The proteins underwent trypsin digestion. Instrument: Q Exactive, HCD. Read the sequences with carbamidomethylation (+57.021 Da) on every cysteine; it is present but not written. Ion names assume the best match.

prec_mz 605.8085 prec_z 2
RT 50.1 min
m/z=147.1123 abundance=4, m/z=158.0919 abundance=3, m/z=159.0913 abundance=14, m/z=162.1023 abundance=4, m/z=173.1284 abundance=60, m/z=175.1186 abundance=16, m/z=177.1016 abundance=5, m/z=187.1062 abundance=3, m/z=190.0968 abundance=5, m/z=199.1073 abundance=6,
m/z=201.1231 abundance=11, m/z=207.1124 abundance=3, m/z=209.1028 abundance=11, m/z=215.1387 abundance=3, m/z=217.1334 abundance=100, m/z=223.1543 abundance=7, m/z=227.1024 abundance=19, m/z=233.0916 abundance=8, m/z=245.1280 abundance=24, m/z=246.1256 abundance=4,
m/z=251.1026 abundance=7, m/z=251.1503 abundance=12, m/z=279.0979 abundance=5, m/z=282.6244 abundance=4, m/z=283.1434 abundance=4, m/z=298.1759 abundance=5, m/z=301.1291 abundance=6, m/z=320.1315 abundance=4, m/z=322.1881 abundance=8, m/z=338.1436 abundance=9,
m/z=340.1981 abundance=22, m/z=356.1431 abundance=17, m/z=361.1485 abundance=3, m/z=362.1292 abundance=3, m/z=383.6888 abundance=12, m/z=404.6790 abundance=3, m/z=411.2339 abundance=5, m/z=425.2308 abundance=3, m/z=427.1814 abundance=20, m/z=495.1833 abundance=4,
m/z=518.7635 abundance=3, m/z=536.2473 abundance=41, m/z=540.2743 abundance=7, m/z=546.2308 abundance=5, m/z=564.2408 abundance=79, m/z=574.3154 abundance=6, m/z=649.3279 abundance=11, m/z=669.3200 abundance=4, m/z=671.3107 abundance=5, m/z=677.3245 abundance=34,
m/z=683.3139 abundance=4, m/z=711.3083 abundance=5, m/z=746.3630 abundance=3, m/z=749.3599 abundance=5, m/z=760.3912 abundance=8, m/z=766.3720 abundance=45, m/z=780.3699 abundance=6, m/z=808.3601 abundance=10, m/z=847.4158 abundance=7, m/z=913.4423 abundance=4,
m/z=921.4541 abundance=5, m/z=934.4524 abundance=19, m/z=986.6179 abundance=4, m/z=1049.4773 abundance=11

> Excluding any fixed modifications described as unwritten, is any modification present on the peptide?
None.

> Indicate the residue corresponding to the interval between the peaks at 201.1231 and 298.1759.
The residue matching the gap of 97.0528 is proline (P), residue mass 97.0528.

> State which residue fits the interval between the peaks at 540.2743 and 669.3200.
Gap of 129.0457 observed, consistent with residue mass 129.0426 for glutamate (E).

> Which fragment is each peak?
340.1981  y3+
411.2339  y4+
540.2743  y5+
669.3200  y6+
766.3720  y7+
383.6888  y7++
913.4423  y8+
201.1231  b2+
298.1759  b3+
322.1881  y3-H2O+
173.1284  a2+
338.1436  int EAH
356.1431  int PEE
427.1814  int PEEA
564.2408  int PEEAH
677.3245  int PEEAHI

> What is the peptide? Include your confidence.
SLPFPEEAHIA 0.99

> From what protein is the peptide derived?
Aminotransferase YodT (MMYC01_200099, A0A150ASM3), residues 397 to 407.

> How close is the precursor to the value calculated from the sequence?
The calculated m/z equals 605.8088; accordingly, the error equals -0.4 ppm.

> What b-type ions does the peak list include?
b2 and b3.